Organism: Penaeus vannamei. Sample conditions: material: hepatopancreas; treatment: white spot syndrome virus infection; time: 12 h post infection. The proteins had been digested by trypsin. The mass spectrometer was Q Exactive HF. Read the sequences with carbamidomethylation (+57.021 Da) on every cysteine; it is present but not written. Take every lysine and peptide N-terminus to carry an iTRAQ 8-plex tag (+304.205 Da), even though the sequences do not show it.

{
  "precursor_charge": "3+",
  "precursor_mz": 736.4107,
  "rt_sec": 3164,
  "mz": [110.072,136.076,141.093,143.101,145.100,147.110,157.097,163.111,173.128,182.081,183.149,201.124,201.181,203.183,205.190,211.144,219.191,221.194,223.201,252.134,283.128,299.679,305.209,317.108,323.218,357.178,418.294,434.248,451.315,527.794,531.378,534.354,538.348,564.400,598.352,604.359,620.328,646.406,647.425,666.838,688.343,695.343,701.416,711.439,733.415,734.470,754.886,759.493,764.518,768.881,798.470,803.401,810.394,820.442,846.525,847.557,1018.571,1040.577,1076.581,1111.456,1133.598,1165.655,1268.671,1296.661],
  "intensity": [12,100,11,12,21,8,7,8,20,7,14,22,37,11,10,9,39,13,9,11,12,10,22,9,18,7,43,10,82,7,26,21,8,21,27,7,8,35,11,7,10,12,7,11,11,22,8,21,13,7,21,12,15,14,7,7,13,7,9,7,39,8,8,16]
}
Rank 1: LIDISDDGYLSLM(ox)K
Estimated confidence: 99%
Modified residues: oxidation on M13
Molecular formula: C84[13C]14H163N21[15N]2O31S
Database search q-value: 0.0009
From protein: Eukaryotic translation initiation factor 5A (C7M84_016357, M9WSX9)
Taxon: Penaeus vannamei
Precursor neutral mass: 2206.210 Da
Termini: one end was not made by the enzyme
Order not fixed by the main ion series: none
Fragment annotation:
- Imm-Y, 136.076
- y1, 451.315
- b1, 418.294
- b8, 1133.598
- b3, 646.406
- y2, 598.352
- b2, 531.378
- y4-CH4SO, 734.470
- internal IS, 201.124
- y4, 798.470
- y2-CH4SO, 534.354
- b4, 759.493
- internal IS-CO, 173.128
- b9, 1296.661
- y3, 711.439
- y2^2, 299.679
- b7, 1076.581
- a9, 1268.671
- b5, 846.525
- y5-CH4SO, 847.557